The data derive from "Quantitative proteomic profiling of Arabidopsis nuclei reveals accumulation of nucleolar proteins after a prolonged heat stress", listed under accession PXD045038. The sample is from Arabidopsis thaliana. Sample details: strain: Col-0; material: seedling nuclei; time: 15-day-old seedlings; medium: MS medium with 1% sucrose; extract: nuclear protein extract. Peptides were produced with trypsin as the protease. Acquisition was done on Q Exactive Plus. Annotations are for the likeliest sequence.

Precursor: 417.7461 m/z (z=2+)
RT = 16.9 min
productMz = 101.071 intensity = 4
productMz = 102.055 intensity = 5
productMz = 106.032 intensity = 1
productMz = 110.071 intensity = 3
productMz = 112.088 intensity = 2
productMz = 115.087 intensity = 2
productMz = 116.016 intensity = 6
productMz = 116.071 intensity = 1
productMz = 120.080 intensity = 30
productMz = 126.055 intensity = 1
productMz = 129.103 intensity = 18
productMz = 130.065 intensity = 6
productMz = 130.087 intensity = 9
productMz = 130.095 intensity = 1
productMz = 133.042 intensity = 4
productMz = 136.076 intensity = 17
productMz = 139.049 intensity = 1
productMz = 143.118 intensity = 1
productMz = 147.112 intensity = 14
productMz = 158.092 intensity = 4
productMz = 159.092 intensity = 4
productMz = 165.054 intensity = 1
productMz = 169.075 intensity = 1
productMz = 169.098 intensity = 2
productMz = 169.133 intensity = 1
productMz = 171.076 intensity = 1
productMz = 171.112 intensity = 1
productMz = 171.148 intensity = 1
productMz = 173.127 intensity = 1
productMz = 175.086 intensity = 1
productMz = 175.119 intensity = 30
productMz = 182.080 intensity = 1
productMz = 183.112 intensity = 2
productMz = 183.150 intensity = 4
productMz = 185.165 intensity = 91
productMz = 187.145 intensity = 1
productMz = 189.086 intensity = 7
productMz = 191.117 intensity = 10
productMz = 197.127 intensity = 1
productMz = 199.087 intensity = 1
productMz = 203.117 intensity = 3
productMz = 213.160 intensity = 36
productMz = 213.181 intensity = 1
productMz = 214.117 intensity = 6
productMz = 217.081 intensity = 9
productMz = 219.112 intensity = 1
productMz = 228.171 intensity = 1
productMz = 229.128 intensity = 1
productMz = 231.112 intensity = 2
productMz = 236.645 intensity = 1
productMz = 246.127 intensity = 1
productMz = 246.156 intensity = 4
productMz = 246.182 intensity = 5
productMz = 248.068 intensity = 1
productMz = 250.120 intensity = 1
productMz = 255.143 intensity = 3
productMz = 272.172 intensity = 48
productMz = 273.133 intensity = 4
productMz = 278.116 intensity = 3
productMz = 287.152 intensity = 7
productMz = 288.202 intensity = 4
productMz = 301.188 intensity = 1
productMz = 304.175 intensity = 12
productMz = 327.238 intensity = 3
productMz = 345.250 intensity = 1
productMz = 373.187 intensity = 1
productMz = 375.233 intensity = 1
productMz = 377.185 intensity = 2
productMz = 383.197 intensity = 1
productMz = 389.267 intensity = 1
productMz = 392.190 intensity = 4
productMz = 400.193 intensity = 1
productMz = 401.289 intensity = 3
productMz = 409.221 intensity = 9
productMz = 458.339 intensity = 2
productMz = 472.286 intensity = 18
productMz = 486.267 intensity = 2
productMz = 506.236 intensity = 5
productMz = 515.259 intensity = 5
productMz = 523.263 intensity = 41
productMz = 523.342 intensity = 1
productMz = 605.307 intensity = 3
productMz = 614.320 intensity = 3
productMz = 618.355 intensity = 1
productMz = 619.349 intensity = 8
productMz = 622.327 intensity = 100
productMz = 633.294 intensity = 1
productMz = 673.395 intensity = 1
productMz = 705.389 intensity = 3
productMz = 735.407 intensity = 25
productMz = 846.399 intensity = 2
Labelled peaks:
m/z 175.119: y1 +R
m/z 246.156: y2 +A
m/z 409.221: y3 +Y
m/z 523.263: y4 +N
m/z 622.327: y5 +V
m/z 735.407: y6 +L
m/z 213.160: b2 +VL
m/z 158.092: y1-NH3
m/z 229.128: y2-NH3
m/z 392.190: y3-NH3
m/z 506.236: y4-NH3
m/z 605.307: y5-NH3
m/z 185.165: a2
m/z 214.117: internal-VN
m/z 250.120: internal-NY-CO
m/z 278.116: internal-NY
m/z 377.185: internal-VNY
m/z 112.088: immonium R-NH3
m/z 136.076: immonium Y
Matches: {"VLVNYAR": "99%"}
Mods: none
Molecular formula: C38H63N11O10
Monoisotopic mass: 833.4759 Da
Mass error: +2.0 ppm
Cleavages seen: 6 of 6
Observed mass: 833.478 Da
Order not fixed by the main ion series: none